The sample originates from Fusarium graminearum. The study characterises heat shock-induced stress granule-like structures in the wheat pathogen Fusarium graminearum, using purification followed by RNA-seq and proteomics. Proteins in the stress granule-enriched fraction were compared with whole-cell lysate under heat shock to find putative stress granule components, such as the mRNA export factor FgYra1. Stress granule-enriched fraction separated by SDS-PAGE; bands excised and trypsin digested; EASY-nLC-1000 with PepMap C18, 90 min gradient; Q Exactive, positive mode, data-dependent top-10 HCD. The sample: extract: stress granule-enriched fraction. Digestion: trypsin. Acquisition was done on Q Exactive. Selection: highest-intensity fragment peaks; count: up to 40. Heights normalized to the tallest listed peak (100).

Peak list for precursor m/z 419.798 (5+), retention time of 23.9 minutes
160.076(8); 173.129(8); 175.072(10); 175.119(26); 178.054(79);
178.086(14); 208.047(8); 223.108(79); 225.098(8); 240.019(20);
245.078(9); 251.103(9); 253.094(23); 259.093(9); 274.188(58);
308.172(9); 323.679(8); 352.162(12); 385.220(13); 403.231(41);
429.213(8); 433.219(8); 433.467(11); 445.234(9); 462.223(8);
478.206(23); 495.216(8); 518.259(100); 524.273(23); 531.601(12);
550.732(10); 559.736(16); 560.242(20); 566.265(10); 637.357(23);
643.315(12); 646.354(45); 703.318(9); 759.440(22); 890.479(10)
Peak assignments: 518.26 is y4+ | 223.11 is a2+ | 274.19 is y2+ | 646.35 is y5+ | 403.23 is y3+ | 175.12 is y1+ | 253.09 is int(DH) | 759.44 is y6+ | 385.22 is y3-H2O+ | 643.32 is y10++ | 531.60 is y13+++ | 890.48 is y7+ | 308.17 is int(HGI) | 445.23 is int(HHGI) | 245.08 is int(DE) | 259.09 is int(EE) | 251.10 is b2+ | 225.10 is int(DH-CO) | 323.68 is y5++ | 429.21 is y10+++
Peptide: SYDHHGIHEEMLKDEVR
Conf.: 99%
PTMs: none; Formula: C89H135N27O30S; Calculated monoisotopic mass: 2093.9589 Da; Neutral mass: 2093.954 Da; Order taken from the database: S1-Y2, D3-H4, H5-I7, H8-E10